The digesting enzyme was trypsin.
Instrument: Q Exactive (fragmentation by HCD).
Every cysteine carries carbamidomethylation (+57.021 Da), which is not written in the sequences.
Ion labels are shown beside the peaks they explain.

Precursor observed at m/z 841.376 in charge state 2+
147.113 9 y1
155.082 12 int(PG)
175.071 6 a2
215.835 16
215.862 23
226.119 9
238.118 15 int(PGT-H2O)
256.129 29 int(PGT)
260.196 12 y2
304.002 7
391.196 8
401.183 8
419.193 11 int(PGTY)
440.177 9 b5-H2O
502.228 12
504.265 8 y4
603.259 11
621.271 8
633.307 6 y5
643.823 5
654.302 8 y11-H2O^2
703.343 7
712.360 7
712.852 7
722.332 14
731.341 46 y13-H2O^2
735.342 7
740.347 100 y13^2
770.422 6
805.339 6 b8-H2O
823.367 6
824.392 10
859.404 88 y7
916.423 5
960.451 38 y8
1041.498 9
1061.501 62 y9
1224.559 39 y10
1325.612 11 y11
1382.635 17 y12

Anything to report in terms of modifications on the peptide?
No, there is none to report.

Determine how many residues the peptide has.
Length: 15 residues.

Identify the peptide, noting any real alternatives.
DSPGTYTTPEEDELK
Probability correct: 99%

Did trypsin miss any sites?
Zero.